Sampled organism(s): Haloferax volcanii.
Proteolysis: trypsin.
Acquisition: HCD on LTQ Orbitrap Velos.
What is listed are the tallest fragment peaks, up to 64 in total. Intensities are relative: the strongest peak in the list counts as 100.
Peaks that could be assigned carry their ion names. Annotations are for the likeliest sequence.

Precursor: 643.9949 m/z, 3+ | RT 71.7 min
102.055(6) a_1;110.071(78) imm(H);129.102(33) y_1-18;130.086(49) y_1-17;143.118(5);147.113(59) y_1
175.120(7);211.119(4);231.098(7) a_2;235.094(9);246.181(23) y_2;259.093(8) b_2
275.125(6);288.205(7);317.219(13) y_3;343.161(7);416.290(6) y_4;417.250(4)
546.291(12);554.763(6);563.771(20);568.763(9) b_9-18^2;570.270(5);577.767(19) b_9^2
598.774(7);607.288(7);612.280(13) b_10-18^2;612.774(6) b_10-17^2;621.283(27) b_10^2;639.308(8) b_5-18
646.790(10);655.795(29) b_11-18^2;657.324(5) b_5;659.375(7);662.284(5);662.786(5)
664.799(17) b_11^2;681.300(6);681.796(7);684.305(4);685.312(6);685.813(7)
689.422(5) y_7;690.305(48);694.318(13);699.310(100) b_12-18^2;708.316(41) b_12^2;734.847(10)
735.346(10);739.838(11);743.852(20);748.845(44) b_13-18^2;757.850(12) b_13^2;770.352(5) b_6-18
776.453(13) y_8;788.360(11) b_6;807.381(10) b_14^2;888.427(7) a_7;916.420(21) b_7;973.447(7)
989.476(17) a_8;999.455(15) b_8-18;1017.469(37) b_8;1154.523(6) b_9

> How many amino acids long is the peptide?
A total of 17 residues.

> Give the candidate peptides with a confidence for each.
EEIREMQTHSSSVVAVK
How sure: 0.99

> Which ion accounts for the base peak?
The ion at m/z 699.310 is b_12-18^2, corresponding to the first 12 residues (EEIREMQTHSSS), charge 2+ after loss of water.

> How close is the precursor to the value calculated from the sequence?
The m/z calculates to 643.9948, so the error is +0.2 ppm.

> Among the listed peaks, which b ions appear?
b2, b5, b6, b7, b8, b9, b10, b11, b12, b13 and b14.